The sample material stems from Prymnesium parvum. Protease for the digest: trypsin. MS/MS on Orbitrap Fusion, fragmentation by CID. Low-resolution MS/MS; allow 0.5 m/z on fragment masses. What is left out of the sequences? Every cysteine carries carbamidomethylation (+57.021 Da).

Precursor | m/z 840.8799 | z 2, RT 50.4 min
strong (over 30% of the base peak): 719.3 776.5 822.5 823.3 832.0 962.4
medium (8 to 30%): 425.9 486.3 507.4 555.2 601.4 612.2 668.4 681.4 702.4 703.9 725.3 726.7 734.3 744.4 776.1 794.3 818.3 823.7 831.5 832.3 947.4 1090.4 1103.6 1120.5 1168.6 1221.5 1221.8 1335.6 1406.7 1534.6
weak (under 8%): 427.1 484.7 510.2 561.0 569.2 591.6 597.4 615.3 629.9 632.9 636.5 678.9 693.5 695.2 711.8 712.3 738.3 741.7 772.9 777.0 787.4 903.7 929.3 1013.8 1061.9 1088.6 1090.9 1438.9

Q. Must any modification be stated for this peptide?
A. No, none.

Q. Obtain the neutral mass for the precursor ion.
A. Take the m/z, subtract 1.00728, multiply what remains by 2, and you get 1679.745 Da.

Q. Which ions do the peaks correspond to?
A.
* 719.3 = y6
* 947.4 = y8
* 1103.6 = y9
* 734.3 = b6
* 962.4 = b8
* 1090.4 = b9
* 1221.5 = b10
* 1335.6 = b11
* 668.4 = b11^2
* 1406.7 = b12
* 703.9 = b12^2
* 1534.6 = b13
* 702.4 = y6-17
* 832.0 = p-18^2

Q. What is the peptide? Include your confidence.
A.
1. FAEDDRLDQMNAQK - near certain, 99%